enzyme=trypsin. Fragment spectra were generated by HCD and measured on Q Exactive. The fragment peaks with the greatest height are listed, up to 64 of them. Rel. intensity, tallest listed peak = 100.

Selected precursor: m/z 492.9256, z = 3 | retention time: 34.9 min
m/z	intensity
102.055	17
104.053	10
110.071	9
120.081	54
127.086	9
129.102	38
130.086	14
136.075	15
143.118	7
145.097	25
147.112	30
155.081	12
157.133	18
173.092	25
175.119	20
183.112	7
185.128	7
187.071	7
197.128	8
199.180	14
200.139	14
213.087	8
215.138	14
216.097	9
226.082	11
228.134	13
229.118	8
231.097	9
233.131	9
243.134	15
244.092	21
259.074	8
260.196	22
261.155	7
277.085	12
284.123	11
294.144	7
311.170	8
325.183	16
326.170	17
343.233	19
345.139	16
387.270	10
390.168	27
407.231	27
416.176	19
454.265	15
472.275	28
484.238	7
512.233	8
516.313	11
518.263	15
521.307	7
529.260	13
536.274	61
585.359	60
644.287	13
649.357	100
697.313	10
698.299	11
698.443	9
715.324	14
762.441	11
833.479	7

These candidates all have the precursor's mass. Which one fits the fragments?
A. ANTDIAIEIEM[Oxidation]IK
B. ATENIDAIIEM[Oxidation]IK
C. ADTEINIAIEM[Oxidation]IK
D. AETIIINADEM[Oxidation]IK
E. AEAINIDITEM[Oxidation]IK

B
How many b and y ions does each candidate match? 6 for A, 13 for B, 9 for C, 4 for D and 4 for E.

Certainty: 99%
Labelled peaks:
| m/z | ion |
|---|---|
| 102.055 | immonium E |
| 104.053 | immonium M |
| 129.102 | y1-H2O+ |
| 130.086 | y1-NH3+ |
| 145.097 | a2+ |
| 147.112 | y1+ |
| 155.081 | b2-H2O+ |
| 157.133 | int AI-CO |
| 173.092 | b2+ |
| 185.128 | int AI |
| 187.071 | int DA |
| 200.139 | int NI-CO |
| 213.087 | int TE-H2O |
| 215.138 | int IE-CO |
| 216.097 | int EN-CO |
| 226.082 | int EN-H2O |
| 228.134 | int NI |
| 229.118 | int ID |
| 231.097 | int TE |
| 243.134 | int IE |
| 244.092 | int EN |
| 259.074 | int EM[Oxidation]-H2O |
| 260.196 | y2+ |
| 277.085 | int EM[Oxidation] |
| 284.123 | b3-H2O+ |
| 325.183 | y5++ |
| 343.233 | y3-CH4SO+ |
| 345.139 | int TEN |
| 390.168 | int IEM[Oxidation] |
| 407.231 | y3+ |
| 416.176 | b4+ |
| 472.275 | y4-CH4SO+ |
| 512.233 | b5-NH3+ |
| 518.263 | y4-H2O+ |
| 529.260 | b5+ |
| 536.274 | y4+ |
| 585.359 | y5-CH4SO+ |
| 644.287 | b6+ |
| 649.357 | y5+ |
| 697.313 | b7-H2O+ |
| 698.299 | b7-NH3+ |
| 698.443 | y6-CH4SO+ |
| 715.324 | b7+ |
| 762.441 | y6+ |
| 833.479 | y7+ |